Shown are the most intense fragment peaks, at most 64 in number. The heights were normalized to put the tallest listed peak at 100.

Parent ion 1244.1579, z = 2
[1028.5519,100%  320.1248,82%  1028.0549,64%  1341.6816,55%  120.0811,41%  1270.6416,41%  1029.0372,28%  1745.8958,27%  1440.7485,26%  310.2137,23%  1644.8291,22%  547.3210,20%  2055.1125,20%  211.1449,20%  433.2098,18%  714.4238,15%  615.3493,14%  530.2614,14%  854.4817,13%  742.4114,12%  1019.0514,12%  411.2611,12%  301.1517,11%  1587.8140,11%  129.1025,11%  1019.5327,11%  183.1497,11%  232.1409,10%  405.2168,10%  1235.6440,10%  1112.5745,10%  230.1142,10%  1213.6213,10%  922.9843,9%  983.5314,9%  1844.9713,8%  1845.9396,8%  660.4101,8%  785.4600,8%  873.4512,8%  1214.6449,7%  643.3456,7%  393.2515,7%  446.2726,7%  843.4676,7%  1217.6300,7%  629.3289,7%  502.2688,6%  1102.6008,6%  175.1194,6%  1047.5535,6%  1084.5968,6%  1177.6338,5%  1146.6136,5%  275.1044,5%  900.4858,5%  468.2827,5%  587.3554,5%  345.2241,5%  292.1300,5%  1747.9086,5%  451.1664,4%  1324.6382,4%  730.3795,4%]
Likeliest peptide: DGFIPIVTGFVAGTEEGHITTLGR (almost certain, 99%)
Elemental formula: C112H175N29O35
Theoretical neutral mass: 2486.2805 Da
Bond coverage: 20 of 23
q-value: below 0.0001
Source protein: Aspartokinase (lysC, Q6LYH4)
Protein positions: 184-207
Species: Methanococcus maripaludis
Fragment assignments:
- 120.0811: imm F
- 175.1194: y1
- 183.1497: IP-CO internal
- 211.1449: IP internal
- 230.1142: AGT internal
- 232.1409: y2
- 292.1300: a3
- 310.2137: PIV internal
- 320.1248: b3
- 345.2241: y3
- 405.2168: a4
- 411.2611: PIVT internal
- 433.2098: b4
- 446.2726: y4
- 468.2827: PIVTG internal
- 502.2688: a5
- 530.2614: b5
- 547.3210: y5
- 615.3493: a6
- 643.3456: b6
- 660.4101: y6
- 714.4238: a7
- 742.4114: b7
- 843.4676: b8
- 854.4817: y8
- 873.4512: y17^2+
- 900.4858: b9
- 922.9843: y18^2+
- 983.5314: y9
- 1019.0514: y20-H2O^2+
- 1019.5327: y20-NH3^2+
- 1028.0549: y20^2+
- 1028.5519: y20^2+ iso1
- 1047.5535: b10
- 1084.5968: y21^2+
- 1112.5745: y10
- 1146.6136: b11
- 1177.6338: y23-H2O^2+
- 1213.6213: y11
- 1235.6440: prec-NH3^2+
- 1270.6416: y12
- 1324.6382: y13-NH3
- 1341.6816: y13
- 1440.7485: y14
- 1587.8140: y15
- 1644.8291: y16
- 1745.8958: y17
- 1844.9713: y18
- 2055.1125: y20

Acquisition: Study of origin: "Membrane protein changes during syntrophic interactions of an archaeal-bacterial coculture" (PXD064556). Species listed for the study: Nitratidesulfovibrio vulgaris str. Hildenborough and Methanococcus maripaludis S2. Sample conditions: treatment: monoculture; material: whole cells; medium: CCMA medium, anaerobic, 37 °C; time: stationary phase. Digested with trypsin. Acquisition details: instrument Orbitrap Exploris 480, fragmentation HCD.